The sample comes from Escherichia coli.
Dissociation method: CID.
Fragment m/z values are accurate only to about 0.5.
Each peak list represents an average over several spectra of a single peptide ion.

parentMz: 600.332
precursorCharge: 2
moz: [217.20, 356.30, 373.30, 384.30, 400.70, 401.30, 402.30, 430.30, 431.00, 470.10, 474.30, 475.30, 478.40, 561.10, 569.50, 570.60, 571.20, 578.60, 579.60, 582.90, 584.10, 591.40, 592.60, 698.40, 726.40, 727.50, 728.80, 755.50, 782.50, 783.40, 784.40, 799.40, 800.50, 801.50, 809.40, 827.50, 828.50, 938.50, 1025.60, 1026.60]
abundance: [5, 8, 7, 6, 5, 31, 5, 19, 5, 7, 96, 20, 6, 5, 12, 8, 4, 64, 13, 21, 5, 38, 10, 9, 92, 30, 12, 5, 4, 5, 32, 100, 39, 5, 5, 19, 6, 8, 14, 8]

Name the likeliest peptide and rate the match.
MLRPVETPTR (prob. 0.99)

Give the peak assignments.
y4: 474.30
y7: 799.40
y8^2+: 478.40
b3: 401.30
b6: 726.40
b7: 827.50
b9: 1025.60
y3-NH3: 356.30
y7-NH3: 782.50
y8-NH3: 938.50
b3-NH3: 384.30
b7-H2O: 809.40
a2: 217.20
a5: 569.50
a6: 698.40
p-H2O^2+: 591.40
b3 isotope: 402.30
y4 isotope: 475.30
b6 isotope: 727.50
y7 isotope: 800.50
b7 isotope: 828.50
b9 isotope: 1026.60

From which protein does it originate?
Beta-glucuronidase (uidA, P05804), residues 1 to 10.

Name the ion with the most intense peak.
The ion observed at m/z 799.40 is y7. It represents the last 7 residues (PVETPTR), charge 1+.

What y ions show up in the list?
y4, y7 and y8.

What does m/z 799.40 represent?
The identity of the m/z 799.40 peak is y7: the last 7 residues (PVETPTR), charge 1+.